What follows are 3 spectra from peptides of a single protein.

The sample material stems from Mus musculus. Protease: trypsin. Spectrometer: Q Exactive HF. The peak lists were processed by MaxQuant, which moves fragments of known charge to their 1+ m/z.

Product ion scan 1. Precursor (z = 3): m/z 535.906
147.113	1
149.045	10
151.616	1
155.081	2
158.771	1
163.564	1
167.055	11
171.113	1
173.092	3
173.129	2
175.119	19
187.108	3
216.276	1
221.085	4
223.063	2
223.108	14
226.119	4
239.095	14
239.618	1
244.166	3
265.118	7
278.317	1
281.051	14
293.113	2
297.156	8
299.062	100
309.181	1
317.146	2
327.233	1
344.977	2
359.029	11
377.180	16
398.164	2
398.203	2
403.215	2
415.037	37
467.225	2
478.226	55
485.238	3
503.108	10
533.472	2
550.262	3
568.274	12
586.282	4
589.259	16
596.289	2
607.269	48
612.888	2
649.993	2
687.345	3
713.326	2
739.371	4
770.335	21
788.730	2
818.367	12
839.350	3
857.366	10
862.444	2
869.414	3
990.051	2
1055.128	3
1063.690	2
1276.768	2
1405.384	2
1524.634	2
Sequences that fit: {"TPQASTYSYETSDR": "99%"}
Peak assignments: {"a2": 171.113, "y1": 175.119, "int(PQ)": 226.119, "y4++": 239.618, "int(TY)": 265.118, "int(YE)": 293.113, "int(PQA)": 297.156, "y3": 377.180, "b4": 398.203, "b5-H2O": 467.225, "y4": 478.226, "b5": 485.238, "b6-H2O": 568.274, "b6": 586.282, "y5-H2O": 589.259, "y5": 607.269, "y6": 770.335, "b8-H2O": 818.367, "y7-H2O": 839.350, "y7": 857.366}

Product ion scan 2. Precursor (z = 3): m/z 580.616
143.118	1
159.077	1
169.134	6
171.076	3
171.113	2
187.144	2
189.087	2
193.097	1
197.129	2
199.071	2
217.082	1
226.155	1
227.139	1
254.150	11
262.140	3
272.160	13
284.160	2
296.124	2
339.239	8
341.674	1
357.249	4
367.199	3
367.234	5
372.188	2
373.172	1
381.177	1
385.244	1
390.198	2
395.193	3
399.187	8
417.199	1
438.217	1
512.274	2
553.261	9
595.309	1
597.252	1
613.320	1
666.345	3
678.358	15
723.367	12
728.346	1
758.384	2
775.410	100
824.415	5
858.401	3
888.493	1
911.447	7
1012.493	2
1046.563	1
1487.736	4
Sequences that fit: {"ESPVSDLTSTGLYQDK": "99%"}
Peak assignments: {"a2": 189.087, "b2-H2O": 199.071, "b2": 217.082, "int(TGL-H2O)": 254.150, "y2": 262.140, "int(TGL)": 272.160, "int(SPV)": 284.160, "b3-H2O": 296.124, "y3-H2O": 372.188, "y3-NH3": 373.172, "y3": 390.198, "b4-H2O": 395.193, "int(PVSD)": 399.187, "int(SDLT)": 417.199, "int(PVSDL)": 512.274, "y4": 553.261, "b6-H2O": 597.252, "int(PVSDLT)": 613.320, "y5": 666.345, "y6": 723.367, "b7": 728.346, "y7": 824.415, "y8": 911.447, "y9": 1012.493}

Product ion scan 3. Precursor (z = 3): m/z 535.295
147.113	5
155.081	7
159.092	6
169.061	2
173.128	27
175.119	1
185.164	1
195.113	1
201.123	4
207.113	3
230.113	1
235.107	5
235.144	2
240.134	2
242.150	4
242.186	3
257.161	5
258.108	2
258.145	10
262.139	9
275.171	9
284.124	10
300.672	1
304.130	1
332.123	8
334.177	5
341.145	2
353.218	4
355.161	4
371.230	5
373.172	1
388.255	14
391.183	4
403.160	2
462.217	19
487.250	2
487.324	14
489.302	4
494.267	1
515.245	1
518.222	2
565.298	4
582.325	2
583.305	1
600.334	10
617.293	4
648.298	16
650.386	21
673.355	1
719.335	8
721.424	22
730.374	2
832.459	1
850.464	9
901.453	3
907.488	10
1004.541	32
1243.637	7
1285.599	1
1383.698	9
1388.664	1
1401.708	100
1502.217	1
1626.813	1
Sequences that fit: {"LKETQPGEAYVIQK": "99%"}
Peak assignments: {"y1": 147.113, "b2": 242.186, "y2-H2O": 257.161, "int(GEA)": 258.108, "y2-NH3": 258.145, "y2": 275.171, "int(PGE)": 284.124, "b5++": 300.672, "int(AYV)": 334.177, "b3-H2O": 353.218, "int(PGEA)": 355.161, "b3": 371.230, "y3": 388.255, "int(KETQ)": 487.250, "y4": 487.324, "int(PGEAY)": 518.222, "b5-H2O": 582.325, "b5-NH3": 583.305, "b5": 600.334, "int(PGEAYV)": 617.293, "y5": 650.386, "y6": 721.424, "y7-H2O": 832.459, "y7": 850.464, "y8": 907.488, "y9": 1004.541}

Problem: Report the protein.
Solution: Microtubule-associated protein 1B (Map1b, P14873).